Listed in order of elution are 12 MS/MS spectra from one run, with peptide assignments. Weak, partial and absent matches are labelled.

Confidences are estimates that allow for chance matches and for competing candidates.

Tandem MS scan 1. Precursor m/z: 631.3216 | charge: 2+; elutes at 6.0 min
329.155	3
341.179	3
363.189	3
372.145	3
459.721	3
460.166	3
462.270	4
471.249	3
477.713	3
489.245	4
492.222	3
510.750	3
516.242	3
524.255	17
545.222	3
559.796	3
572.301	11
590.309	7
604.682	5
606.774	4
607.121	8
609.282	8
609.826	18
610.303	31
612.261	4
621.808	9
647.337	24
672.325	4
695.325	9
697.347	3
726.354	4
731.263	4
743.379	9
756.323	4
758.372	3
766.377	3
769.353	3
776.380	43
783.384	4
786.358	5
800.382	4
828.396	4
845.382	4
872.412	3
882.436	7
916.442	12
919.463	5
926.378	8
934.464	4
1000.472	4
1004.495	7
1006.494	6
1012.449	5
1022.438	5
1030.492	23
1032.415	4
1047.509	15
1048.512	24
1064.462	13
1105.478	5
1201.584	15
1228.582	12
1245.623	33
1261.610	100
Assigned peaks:
mz,ion
363.189,y3 +ESK
590.309,y6 +GAV
647.337,y7 +G
776.380,y8 +E
1047.509,y10 +NR[+0.9840]
524.255,y10^2
672.325,b6
800.382,b8 +GA
572.301,y6-H2O
758.372,y8-H2O
916.442,y9-NH3
1030.492,y10-NH3
882.436,b9-NH3
Candidate: TINR[+0.9840]EGGAVESK
Assignment confidence: confident
Molecular formula: C51H88N16O21 | Calculated mass: 1260.6310 Da | Matched intensity: 28%

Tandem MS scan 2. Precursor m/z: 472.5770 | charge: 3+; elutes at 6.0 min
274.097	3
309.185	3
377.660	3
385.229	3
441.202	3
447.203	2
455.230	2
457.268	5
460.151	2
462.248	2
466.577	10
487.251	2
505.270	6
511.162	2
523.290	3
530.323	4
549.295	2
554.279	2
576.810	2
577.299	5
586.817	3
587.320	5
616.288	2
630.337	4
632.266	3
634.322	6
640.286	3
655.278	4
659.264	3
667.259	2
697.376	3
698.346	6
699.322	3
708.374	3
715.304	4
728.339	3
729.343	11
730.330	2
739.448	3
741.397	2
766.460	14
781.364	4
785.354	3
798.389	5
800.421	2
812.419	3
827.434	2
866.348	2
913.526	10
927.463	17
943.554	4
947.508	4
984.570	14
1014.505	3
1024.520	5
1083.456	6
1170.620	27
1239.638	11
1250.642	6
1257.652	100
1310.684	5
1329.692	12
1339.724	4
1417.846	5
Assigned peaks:
mz,ion
530.323,y5
766.460,y7 +HV
913.526,y8 +F
457.268,y8^2
984.570,y9 +A
1170.620,y11 +GE
1257.652,y12 +S
576.810,y11-H2O^2
577.299,y11-NH3^2
1239.638,y12-H2O
1310.684,y13-H2O
632.266,b7-H2O
466.577,parent-H2O^3
Candidate: SASGEAFHVGKTPK
Assignment confidence: possible

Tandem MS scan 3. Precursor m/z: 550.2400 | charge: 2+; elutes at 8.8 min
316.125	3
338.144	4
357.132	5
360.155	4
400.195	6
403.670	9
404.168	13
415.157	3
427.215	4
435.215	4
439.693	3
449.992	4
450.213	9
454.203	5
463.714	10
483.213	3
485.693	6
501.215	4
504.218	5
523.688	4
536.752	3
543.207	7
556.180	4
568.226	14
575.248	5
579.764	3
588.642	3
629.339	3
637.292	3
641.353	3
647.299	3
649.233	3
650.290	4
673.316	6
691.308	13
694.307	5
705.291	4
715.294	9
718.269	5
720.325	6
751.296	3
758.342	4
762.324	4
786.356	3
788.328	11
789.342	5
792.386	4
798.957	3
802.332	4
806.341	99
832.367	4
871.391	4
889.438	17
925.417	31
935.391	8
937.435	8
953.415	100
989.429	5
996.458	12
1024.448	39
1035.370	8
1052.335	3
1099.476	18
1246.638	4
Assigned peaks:
mz,ion
650.290,y7
450.213,b5
691.308,b8 +PGS
806.341,b9 +D
403.670,b9^2
953.415,b10 +F
1024.448,b11 +A
673.316,b8-H2O
788.328,b9-H2O
935.391,b10-H2O
925.417,a10
996.458,a11
1099.476,parent
575.248,PGSDFA internal
Candidate: THPGGPGSDFAG
Assignment confidence: possible

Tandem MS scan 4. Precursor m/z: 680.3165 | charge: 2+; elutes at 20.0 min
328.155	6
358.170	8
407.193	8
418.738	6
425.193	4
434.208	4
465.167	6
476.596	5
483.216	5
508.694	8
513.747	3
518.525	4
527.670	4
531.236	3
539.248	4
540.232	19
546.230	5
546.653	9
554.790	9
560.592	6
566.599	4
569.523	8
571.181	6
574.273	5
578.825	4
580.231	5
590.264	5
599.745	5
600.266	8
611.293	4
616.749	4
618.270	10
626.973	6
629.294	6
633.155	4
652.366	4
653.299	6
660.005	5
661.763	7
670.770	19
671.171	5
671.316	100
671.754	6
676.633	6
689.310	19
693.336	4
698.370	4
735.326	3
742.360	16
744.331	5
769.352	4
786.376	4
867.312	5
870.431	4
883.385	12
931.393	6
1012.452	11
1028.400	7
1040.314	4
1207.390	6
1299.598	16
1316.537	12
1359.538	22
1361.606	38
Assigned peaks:
mz,ion
574.273,y5
671.316,y6 +P
742.360,y7 +A
618.270,b7
689.310,b8 +A
786.376,b9 +P
1012.452,b11 +PE
600.266,b7-H2O
540.232,PPETD internal
Candidate: SAASSDVAPPETDI
Assignment confidence: likely

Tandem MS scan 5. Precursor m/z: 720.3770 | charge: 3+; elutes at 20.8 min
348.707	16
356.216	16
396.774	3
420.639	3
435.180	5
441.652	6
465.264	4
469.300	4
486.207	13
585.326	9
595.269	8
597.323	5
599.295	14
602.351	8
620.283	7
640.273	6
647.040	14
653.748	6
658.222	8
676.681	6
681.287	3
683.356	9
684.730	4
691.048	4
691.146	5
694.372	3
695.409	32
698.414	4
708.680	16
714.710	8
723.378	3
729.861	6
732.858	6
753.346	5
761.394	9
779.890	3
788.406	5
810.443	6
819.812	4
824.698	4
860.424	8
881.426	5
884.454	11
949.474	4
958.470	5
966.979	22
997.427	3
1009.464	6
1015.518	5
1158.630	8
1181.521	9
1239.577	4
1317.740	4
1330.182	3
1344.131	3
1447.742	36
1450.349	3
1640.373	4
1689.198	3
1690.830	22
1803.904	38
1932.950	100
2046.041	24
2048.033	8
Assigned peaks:
mz,ion
695.409,y7
810.443,y8 +D
1447.742,y14
788.406,y15^2 +Q
1690.830,y16 +D
1803.904,y17 +L
1932.950,y18 +E
966.979,y18^2
2046.041,y19 +L
356.216,b3 +LLE
469.300,b4 +L
732.858,b13^2
860.424,b16^2 +PGT
779.890,y15-NH3^2
958.470,y18-NH3^2
694.372,b6-H2O
714.710,parent-NH3^3
Candidate: LLELDQPPKADEDPGTPKPV
Assignment confidence: probable
Molecular formula: C96H155N23O33 | Calculated mass: 2158.1158 Da | Matched intensity: 53%

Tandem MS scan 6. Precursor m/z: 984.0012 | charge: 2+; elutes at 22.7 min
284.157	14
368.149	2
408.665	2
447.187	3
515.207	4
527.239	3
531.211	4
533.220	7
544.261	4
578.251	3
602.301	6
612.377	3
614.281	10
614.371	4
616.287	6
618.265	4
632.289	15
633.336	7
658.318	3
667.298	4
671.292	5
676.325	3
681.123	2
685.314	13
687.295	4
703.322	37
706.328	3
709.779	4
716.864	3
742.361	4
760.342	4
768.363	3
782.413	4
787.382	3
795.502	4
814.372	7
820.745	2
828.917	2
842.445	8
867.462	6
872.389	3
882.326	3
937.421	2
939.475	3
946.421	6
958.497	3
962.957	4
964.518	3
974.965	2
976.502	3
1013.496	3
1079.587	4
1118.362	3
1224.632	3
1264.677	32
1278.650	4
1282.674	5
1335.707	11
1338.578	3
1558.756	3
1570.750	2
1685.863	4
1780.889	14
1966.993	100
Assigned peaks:
mz,ion
284.157,y3 +PPA
612.377,y6 +SKL
1264.677,y12
1335.707,y13 +A
782.413,y15^2 +EV
533.220,b6
632.289,b7 +V
703.322,b8 +A
1570.750,b16
1780.889,b18 +LP
939.475,b19^2 +P
515.207,b6-H2O
614.281,b7-H2O
685.314,b8-H2O
1966.993,parent
Candidate: SAASSEVAPPETDISKLPPA
Assignment confidence: probable
Molecular formula: C85H139N21O32 | Calculated mass: 1965.9895 Da | Matched intensity: 60%

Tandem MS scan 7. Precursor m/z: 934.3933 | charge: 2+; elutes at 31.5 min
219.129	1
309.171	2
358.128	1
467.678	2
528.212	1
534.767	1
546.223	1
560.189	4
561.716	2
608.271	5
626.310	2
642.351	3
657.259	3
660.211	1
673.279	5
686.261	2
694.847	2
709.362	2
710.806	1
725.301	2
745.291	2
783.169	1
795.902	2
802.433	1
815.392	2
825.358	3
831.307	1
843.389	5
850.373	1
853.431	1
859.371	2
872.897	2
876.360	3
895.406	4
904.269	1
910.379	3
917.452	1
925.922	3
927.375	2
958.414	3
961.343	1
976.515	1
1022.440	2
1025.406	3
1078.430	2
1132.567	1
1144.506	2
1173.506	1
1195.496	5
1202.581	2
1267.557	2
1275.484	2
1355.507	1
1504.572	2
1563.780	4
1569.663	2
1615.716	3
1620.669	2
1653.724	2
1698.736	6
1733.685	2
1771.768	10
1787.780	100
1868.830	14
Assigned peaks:
mz,ion
725.301,y6
910.379,y8 +GQ
1025.406,y9 +D
1195.496,y11 +GL
560.189,b5
673.279,b6 +L
843.389,b8 +GL
958.414,b9 +D
1733.685,b16-NH3
815.392,a8
Candidate: SDNQDLGLDGQEDDFTV
Assignment confidence: probable
Molecular formula: C76H114N20O35 | Calculated mass: 1866.7755 Da | Matched intensity: 13% | Protein: Serglycin (SRGN, A0A0B8RT48)

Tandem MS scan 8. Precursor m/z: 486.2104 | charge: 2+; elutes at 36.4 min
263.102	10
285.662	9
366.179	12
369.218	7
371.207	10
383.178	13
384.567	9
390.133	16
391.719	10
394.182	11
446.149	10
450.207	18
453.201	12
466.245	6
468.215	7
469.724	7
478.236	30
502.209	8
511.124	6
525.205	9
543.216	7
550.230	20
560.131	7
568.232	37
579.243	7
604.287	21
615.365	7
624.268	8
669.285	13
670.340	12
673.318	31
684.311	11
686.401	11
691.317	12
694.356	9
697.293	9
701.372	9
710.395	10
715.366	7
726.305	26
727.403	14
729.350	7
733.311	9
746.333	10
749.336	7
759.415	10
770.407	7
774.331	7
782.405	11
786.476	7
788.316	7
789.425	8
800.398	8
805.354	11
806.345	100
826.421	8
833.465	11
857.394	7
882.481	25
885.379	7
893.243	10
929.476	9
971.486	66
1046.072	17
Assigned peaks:
mz,ion
579.243,y6
733.311,y8 +PG
450.207,b5
604.287,b7 +PG
691.317,b8 +S
806.345,b9 +D
263.102,y2-H2O
366.179,PGGPG internal
Candidate: THPGGPGSDF
Assignment confidence: confident
Molecular formula: C42H58N12O15 | Calculated mass: 970.4145 Da | Matched intensity: 22%

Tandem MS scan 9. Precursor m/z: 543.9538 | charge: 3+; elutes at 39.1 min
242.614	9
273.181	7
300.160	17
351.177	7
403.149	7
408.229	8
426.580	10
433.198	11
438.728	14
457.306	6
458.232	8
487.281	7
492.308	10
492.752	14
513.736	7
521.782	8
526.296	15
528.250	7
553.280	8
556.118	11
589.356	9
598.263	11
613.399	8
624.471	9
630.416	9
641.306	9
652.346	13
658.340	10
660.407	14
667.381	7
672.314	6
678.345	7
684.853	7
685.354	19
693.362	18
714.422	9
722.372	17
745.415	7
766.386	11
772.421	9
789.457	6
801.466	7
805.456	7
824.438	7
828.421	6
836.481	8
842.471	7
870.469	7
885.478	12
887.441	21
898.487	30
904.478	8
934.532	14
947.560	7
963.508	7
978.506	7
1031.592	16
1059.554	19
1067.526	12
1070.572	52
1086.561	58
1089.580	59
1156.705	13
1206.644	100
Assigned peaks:
mz,ion
824.438,y7
978.506,y9 +PG
693.362,y13^2
553.280,b5
652.346,b6 +V
1059.554,b10
1206.644,b11 +F
684.853,y13-NH3^2
885.478,b9-H2O
521.782,b10-NH3^2
Candidate: FPPPNVPGPRFPPPN
Assignment confidence: possible

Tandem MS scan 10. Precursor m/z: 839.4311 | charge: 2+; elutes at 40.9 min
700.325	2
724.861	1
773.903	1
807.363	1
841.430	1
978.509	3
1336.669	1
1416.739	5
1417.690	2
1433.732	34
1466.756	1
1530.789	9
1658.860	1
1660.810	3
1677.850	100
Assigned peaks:
mz,ion
978.509,y9
1336.669,y12 +PNF
1433.732,y13 +P
1530.789,y14 +P
1677.850,parent
Candidate: FPPPNFPGPRFPPPN
Assignment confidence: probable
Molecular formula: C83H112N20O18 | Calculated mass: 1676.8463 Da | Matched intensity: 88%

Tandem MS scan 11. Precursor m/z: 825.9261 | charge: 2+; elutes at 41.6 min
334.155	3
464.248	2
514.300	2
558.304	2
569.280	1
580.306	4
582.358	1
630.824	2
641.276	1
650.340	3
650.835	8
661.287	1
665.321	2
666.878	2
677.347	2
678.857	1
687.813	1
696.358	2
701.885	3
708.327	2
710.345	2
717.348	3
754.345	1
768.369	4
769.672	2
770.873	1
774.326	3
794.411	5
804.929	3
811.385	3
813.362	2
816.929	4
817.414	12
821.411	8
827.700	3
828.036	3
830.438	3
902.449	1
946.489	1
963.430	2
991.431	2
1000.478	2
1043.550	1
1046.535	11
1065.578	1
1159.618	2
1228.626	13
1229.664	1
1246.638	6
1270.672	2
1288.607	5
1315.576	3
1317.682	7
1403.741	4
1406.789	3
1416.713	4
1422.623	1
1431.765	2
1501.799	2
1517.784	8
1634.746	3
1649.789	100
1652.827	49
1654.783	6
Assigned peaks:
mz,ion
334.155,y3 +LSD
830.438,y9
708.327,b7
821.411,b8 +L
1046.535,b11 +PGA
1159.618,b12 +L
580.306,b12^2
1246.638,b13 +S
1317.682,b14 +A
1517.784,b16 +LS
1228.626,b13-H2O
650.340,b14-H2O^2
816.929,parent-H2O^2
817.414,parent-NH3^2
Candidate: AVGHLDDLPGALSALSD
Assignment confidence: possible

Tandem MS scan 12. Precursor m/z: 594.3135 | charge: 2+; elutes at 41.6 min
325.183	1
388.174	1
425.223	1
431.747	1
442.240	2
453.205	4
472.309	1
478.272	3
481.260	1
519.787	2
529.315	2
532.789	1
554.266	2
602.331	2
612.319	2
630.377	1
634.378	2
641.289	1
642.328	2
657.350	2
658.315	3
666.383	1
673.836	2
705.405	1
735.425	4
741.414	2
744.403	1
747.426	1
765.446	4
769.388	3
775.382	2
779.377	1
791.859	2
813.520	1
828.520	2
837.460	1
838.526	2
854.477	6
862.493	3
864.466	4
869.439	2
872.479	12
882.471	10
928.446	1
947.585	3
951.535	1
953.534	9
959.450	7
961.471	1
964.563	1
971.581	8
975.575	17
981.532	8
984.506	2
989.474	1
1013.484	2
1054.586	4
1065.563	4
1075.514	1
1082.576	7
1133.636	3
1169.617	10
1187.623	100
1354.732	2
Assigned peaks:
mz,ion
634.378,y6
735.425,y7 +T
872.479,y8 +H
453.205,b4
554.266,b5 +T
641.289,b6 +S
769.388,b7 +K
882.471,b8 +L
981.532,b9 +V
1082.576,b10 +T
854.477,y8-H2O
953.534,y9-H2O
864.466,b8-H2O
1065.563,b10-NH3
532.789,b10-H2O^2
1054.586,a10
1187.623,parent
Candidate: SEVHTSKLVTS
Assignment confidence: confident
Molecular formula: C50H86N14O19 | Calculated mass: 1186.6194 Da | Matched intensity: 61%

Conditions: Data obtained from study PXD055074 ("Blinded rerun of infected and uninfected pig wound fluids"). Sample origin: Sus scrofa domesticus. The peptides result from digestion with trypsin. These spectra were measured on timsTOF HT.